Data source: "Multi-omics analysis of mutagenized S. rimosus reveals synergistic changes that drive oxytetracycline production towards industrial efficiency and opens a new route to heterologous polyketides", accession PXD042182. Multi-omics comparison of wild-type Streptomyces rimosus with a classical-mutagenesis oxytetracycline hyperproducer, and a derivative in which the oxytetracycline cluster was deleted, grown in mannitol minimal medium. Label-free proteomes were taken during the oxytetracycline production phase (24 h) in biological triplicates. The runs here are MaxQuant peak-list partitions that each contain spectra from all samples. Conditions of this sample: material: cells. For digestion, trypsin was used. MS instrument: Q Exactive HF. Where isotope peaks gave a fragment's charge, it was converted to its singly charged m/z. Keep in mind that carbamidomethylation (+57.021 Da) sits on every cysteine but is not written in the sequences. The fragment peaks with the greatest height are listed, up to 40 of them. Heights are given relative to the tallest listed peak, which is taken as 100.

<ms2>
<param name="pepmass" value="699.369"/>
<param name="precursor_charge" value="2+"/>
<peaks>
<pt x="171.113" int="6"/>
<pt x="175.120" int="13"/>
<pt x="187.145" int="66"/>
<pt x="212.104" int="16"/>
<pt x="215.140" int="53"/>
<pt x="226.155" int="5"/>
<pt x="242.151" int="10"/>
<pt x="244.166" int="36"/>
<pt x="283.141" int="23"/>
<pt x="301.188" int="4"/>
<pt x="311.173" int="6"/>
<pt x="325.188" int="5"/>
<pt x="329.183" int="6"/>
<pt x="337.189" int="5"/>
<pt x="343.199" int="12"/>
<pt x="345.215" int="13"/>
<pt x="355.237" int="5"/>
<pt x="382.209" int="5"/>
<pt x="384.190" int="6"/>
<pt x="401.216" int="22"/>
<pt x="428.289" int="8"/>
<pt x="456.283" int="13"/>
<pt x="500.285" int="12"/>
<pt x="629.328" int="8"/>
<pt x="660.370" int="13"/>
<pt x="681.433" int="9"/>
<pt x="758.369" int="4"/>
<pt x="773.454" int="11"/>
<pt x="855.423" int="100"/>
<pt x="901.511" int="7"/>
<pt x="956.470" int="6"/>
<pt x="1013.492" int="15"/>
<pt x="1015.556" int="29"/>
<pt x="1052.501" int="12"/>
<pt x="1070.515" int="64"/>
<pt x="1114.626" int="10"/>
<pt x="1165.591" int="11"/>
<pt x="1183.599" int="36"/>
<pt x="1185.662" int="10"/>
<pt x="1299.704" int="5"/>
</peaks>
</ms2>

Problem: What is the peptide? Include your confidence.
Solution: TLLGGTPEEVPER
Match confidence: 0.99

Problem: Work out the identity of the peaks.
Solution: 175.120 -> y1 | 401.216 -> y3 | 500.285 -> y4 | 629.328 -> y5 | 758.369 -> y6 | 855.423 -> y7 | 956.470 -> y8 | 1013.492 -> y9 | 1070.515 -> y10 | 1183.599 -> y11 | 215.140 -> b2 | 384.190 -> y3-NH3 | 1052.501 -> y10-H2O | 1165.591 -> y11-H2O | 187.145 -> a2 | 171.113 -> internal LG | 329.183 -> internal LGGT

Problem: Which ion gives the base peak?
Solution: The peak at m/z 855.423 comes from y7, that is, the last 7 residues (PEEVPER), charge 1+.

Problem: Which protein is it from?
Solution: Prolyl endopeptidase (SRIMR7_18080, A0ABY3Z171), residues 522 to 534.